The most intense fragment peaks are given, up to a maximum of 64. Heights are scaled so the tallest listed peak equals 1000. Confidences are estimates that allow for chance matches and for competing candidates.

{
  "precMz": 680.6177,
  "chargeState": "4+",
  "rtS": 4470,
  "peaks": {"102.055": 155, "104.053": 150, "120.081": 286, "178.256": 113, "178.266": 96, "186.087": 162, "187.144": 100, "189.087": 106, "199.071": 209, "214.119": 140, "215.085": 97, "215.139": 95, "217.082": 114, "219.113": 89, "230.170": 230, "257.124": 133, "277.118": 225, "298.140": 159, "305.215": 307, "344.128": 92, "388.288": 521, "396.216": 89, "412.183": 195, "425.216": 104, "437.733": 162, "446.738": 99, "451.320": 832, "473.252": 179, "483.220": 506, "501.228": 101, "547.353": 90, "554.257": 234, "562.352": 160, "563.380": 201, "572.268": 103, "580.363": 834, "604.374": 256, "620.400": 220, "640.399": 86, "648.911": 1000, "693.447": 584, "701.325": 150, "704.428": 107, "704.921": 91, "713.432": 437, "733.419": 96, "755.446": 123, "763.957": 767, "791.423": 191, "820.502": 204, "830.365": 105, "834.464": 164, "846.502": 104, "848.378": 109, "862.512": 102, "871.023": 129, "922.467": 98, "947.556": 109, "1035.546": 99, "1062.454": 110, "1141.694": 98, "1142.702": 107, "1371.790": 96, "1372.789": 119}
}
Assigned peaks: 451.320 (y1+ +K[TMTpro]); 580.363 (y2+ +E); 693.447 (y3+ +L); 563.380 (y4++ +K[TMTpro]); 620.400 (y5++ +N); 648.911 (y6++ +G); 713.432 (y7++ +E); 763.957 (y8++ +T); 820.502 (y9++ +L); 871.023 (y10++ +T); 217.082 (b2+ +ES); 501.228 (b5+ +VNA); 572.268 (b6+ +A); 848.378 (b8+ +FE); 562.352 (y2-H2O+); 640.399 (y6-NH3++); 704.428 (y7-H2O++); 704.921 (y7-NH3++); 755.446 (y8-NH3++); 862.512 (y10-NH3++); 199.071 (b2-H2O+); 298.140 (b3-H2O+); 412.183 (b4-H2O+); 483.220 (b5-H2O+); 554.257 (b6-H2O+); 701.325 (b7-H2O+); 830.365 (b8-H2O+); 1062.454 (b10-H2O+); 102.055 (a1+); 189.087 (a2+); 186.087 (int NA); 187.144 (int TL-CO); 214.119 (int VN); 215.139 (int TL); 219.113 (int AF); 257.124 (int NAA); 277.118 (int FE); 547.353 (int NK[TMTpro]); 604.374 (int GNK[TMTpro]); 733.419 (int EGNK[TMTpro]); 104.053 (immonium M); 120.081 (immonium F); 305.215 (tag ion)
Leading candidate: ESVNAAFEMTLTEGNK[TMTpro]LEK[TMTpro], secure, 99%
PTMs: a TMTpro tag on K16 and a TMTpro tag on K19
Formula: C106[13C]14H197N25[15N]4O39S
Calculated mass: 2718.4395 Da
Protein match: Enoyl-CoA hydratase, mitochondrial (Echs1, Q8BH95)
Precursor neutral mass: 2718.442 Da
Residues the ladder does not order: E1-S2, V3-A5, F7-E8

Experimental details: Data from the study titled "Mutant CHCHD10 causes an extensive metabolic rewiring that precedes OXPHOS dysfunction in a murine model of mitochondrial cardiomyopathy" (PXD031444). The sample originates from Mus musculus. Enzymatic digestion was performed using trypsin. Instrument: Orbitrap Fusion Lumos (fragmentation by HCD).